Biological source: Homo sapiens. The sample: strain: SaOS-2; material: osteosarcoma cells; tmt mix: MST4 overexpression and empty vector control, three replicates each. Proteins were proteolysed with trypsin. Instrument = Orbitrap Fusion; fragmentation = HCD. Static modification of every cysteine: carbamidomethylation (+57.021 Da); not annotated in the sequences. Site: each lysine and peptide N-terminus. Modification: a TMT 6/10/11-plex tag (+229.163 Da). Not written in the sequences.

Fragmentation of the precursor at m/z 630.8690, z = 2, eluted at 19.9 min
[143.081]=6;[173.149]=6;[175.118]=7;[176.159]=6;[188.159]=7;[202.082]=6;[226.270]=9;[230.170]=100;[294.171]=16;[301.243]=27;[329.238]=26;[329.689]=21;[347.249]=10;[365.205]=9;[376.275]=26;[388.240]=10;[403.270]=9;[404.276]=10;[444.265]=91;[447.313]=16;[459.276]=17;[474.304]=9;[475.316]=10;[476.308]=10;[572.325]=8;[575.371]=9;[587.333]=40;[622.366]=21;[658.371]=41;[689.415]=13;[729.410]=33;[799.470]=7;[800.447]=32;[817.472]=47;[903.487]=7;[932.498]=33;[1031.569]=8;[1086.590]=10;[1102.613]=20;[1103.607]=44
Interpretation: VN(deam)QNQAK 99%
PTMs: deamidation on N2
Elemental formula: C48[13C]8H95N13[15N]2O17
Error: -0.4 ppm
Explained intensity: 51%
Species: Homo sapiens
Fragment annotation: cleaved tag = 230.17, a1 = 301.24, b1 = 329.24, y1 = 376.28, b2 = 444.27, y2 = 447.31, b3 = 572.33, y3 = 575.37, y4 = 689.42, y5-NH3 = 800.45, y5 = 817.47, y6 = 932.50